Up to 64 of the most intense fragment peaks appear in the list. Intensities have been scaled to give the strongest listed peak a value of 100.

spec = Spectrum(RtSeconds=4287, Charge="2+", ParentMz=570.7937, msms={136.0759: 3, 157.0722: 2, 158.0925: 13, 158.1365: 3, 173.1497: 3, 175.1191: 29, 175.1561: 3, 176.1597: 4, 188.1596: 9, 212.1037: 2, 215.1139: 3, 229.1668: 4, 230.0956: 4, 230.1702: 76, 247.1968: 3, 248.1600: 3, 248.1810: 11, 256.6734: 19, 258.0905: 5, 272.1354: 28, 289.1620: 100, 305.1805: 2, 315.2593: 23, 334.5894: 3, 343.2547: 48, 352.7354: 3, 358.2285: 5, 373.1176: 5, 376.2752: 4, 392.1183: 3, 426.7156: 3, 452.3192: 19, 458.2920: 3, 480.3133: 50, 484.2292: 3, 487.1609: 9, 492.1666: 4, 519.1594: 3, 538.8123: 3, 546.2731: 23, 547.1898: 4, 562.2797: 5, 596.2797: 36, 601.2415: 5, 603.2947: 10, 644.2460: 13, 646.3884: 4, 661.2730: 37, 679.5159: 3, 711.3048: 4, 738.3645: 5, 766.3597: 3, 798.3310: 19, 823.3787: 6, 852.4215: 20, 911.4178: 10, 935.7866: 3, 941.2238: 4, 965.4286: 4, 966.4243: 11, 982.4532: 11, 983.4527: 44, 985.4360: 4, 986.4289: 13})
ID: (tmt)-LHPC(cam)DNR
Match confidence: moderate
Neutral mass: 1139.573 Da
Annotated peaks: 158.0925: y1-NH3 | 175.1191: y1 | 230.0956: int(PC(cam)-CO) | 230.1702: whole tag | 258.0905: int(PC(cam)) | 272.1354: y2-NH3 | 289.1620: y2 | 315.2593: a1 | 343.2547: b1 | 373.1176: int(PC(cam)D) | 426.7156: b5^2 | 452.3192: a2 | 480.3133: b2 | 487.1609: int(PC(cam)DN) | 547.1898: y4-NH3 | 562.2797: precursor-NH3^2 | 644.2460: y5-NH3 | 661.2730: y5 | 798.3310: y6 | 852.4215: b5
Apparently also in the isolation window: (tmt)-GGSDGYGSGR, charge 2, m/z 571.28; its peaks: 546.2731: b4 | 596.2797: y6 | 603.2947: b5 | 711.3048: y7 | 766.3597: b6 | 823.3787: b7

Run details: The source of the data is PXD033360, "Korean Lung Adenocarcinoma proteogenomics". In terms of species, the sample is from Homo sapiens. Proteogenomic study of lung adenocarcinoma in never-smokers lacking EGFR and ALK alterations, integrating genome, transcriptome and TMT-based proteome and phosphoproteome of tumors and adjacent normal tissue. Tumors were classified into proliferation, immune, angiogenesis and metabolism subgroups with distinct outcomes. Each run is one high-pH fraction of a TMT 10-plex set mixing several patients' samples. Recorded for this sample: material: lung tissue; clinical group: never-smoker lung adenocarcinoma without EGFR or ALK alteration; extract: tryptic peptides, high-pH reversed-phase fraction, global proteome; fraction: 12. The digest was prepared with trypsin. Instrument: Q Exactive; fragmentation: HCD.